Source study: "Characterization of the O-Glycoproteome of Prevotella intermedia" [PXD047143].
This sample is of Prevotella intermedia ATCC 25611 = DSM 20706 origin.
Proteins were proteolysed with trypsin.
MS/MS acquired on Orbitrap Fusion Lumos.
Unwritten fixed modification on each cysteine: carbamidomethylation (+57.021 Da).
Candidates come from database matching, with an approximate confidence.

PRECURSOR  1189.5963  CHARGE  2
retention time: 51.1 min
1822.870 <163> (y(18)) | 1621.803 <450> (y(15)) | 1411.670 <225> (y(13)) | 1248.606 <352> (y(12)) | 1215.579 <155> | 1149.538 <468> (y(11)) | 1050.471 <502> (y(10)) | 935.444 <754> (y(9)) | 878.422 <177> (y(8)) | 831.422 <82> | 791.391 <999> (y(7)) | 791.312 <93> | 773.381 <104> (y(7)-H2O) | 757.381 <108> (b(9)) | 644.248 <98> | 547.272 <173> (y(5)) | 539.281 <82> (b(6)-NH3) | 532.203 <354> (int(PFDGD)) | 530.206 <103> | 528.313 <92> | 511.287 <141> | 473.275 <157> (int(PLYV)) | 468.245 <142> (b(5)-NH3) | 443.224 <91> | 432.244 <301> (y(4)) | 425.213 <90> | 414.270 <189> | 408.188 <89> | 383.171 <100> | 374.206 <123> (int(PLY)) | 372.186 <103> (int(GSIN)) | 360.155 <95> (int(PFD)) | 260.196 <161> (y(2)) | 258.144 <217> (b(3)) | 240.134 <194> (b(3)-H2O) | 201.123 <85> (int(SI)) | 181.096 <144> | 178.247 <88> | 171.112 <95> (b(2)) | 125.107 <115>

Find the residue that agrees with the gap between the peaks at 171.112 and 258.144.
Subtraction gives 87.032, which matches the residue mass of serine (S) (87.032).

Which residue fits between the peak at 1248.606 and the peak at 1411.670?
Spacing 163.064 -> tyrosine (Y), residue mass 163.063.

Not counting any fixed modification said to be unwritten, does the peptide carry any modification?
The answer is no.

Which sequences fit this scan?
IGSINAGGSPLYVVDGSPFDGDIK 99%

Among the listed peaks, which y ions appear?
y2, y4, y5, y7, y8, y9, y10, y11, y12, y13, y15 and y18.

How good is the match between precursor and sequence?
By calculation the m/z is 1189.5974, which means an error of -0.9 ppm.